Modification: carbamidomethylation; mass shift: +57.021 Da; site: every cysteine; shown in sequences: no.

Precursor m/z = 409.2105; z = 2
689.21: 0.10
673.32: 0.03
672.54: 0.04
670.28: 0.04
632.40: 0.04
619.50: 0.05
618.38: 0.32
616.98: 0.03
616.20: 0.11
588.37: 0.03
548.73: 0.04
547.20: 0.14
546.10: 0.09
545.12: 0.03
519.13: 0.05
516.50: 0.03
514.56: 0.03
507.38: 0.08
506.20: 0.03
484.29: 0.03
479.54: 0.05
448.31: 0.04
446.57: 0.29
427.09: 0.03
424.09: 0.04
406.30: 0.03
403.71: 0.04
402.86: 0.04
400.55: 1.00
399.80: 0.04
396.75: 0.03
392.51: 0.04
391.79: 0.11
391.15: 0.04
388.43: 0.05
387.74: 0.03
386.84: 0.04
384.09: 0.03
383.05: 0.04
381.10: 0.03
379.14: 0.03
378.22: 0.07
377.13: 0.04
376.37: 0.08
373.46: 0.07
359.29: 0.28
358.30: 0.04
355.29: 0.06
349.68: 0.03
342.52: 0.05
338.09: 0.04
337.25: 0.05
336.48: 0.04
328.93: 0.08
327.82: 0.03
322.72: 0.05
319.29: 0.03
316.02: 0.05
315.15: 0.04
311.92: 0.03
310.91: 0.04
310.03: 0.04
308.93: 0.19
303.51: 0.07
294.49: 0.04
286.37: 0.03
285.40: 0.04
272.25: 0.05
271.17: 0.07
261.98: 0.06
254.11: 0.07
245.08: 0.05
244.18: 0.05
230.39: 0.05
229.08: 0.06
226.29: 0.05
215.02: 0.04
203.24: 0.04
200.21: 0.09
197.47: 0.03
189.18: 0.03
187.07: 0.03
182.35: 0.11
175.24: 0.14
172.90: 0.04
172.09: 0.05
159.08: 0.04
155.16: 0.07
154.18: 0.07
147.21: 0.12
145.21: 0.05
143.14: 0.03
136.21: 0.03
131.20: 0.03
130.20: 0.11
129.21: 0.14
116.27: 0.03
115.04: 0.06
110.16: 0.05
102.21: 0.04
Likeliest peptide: QAATSPSR
Estimated confidence: high
Lower-ranked matches: none close
Modifications: none | Elemental formula: C32H56N12O13 | Monoisotopic mass: 816.4090 Da | Precursor error: -3.1 ppm | Share of listed intensity explained: 33% | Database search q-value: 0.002 | Protein's organism: Mus musculus | Residues the ladder does not order: T4-S5, P6-S7
Fragment matches:
precursor-H2O^2	400.55
y6	618.38
y3	359.29
y5	547.20
y1	175.24
b2-H2O	182.35
y7	689.21
b2	200.21
b3	271.17
y6 M+1	619.50

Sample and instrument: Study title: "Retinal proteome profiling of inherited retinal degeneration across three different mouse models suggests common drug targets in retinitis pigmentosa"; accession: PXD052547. Material from Mus musculus was analysed. Experimental condition: material: retina; genotype: RhoP23H/WT heterozygous; health: retinitis pigmentosa model (autosomal dominant). The proteins had been digested by trypsin. Fragmentation by HCD; spectra measured on Orbitrap Fusion Lumos. Fragments were measured at unit resolution, so match them within 0.5 m/z.